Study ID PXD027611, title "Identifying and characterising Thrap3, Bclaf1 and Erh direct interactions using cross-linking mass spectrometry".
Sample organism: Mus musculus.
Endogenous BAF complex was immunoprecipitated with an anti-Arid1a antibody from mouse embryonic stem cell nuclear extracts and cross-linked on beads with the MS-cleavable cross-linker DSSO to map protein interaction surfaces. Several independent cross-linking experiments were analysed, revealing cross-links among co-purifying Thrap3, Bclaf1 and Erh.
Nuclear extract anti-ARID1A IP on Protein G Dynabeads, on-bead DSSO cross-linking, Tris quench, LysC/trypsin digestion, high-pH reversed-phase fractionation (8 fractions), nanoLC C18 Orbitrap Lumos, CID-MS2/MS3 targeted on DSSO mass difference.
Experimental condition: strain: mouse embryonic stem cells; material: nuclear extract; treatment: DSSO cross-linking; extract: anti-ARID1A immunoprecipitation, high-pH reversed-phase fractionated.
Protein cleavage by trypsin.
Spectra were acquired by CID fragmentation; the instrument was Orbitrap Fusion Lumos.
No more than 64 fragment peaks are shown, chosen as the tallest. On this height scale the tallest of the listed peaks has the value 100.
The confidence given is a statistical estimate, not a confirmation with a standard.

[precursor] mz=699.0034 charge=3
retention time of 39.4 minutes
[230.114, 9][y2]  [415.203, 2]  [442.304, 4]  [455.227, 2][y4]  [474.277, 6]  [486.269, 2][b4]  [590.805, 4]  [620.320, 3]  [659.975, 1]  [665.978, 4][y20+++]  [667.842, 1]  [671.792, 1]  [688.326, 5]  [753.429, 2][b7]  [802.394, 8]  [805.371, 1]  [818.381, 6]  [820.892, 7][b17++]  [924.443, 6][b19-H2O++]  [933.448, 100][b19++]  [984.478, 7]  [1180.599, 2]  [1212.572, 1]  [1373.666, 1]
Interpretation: VRTEPGIGPEGNM(+15.99)GTGAPQPN, probability 55%
Measured neutral mass: 2093.988 Da